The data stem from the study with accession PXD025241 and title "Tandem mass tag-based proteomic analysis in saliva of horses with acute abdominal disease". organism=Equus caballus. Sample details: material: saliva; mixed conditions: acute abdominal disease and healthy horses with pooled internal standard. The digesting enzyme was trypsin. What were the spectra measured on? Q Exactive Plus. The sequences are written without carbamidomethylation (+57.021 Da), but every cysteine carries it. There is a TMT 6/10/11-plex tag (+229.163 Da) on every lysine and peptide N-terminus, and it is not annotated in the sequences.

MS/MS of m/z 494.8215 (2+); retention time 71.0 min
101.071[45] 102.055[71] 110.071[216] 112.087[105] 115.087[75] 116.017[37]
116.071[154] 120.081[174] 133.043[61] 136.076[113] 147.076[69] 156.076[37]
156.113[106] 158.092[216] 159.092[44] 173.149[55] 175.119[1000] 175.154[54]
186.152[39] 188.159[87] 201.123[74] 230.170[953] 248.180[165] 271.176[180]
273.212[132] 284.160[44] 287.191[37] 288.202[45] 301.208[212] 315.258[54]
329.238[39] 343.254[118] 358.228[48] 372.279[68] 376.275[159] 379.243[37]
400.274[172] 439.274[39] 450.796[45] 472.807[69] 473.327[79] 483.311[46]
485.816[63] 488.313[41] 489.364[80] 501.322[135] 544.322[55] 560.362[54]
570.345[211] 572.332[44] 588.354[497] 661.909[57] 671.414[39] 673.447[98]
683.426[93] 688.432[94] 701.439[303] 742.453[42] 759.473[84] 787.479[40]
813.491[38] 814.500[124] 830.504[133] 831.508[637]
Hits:
  AVTSLLR: 99%
Modified residues: only the fixed ones
Molecular formula: C41[13C]4H82N11[15N]O12
Calculated mass: 987.6280 Da
Mass error: +0.5 ppm
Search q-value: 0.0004
Neutral mass: 987.628 Da
Specificity: one end was not made by the enzyme
Residues the ladder does not order: none
Peaks accounted for:
101.071[45](?) 102.055[71](?) 110.071[216](?) 112.087[105](imm(R-NH3)) 115.087[75](?) 116.017[37](?)
116.071[154](?) 120.081[174](?) 133.043[61](?) 136.076[113](?) 147.076[69](?) 156.076[37](?)
156.113[106](?) 158.092[216](y1-NH3) 159.092[44](?) 173.149[55](?) 175.119[1000](y1) 175.154[54](?)
186.152[39](?) 188.159[87](?) 201.123[74](int. VT) 230.170[953](cleaved tag) 248.180[165](?) 271.176[180](y2-NH3)
273.212[132](a1) 284.160[44](?) 287.191[37](?) 288.202[45](y2) 301.208[212](b1) 315.258[54](?)
329.238[39](?) 343.254[118](?) 358.228[48](?) 372.279[68](a2) 376.275[159](?) 379.243[37](?)
400.274[172](b2) 439.274[39](?) 450.796[45](?) 472.807[69](?) 473.327[79](a3) 483.311[46](b3-H2O)
485.816[63](parent-H2O^2+) 488.313[41](y4) 489.364[80](?) 501.322[135](b3) 544.322[55](?) 560.362[54](a4)
570.345[211](b4-H2O) 572.332[44](y5-NH3) 588.354[497](b4) 661.909[57](?) 671.414[39](y6-NH3) 673.447[98](a5)
683.426[93](b5-H2O) 688.432[94](y6) 701.439[303](b5) 742.453[42](?) 759.473[84](?) 787.479[40](?)
813.491[38](?) 814.500[124](?) 830.504[133](?) 831.508[637](?)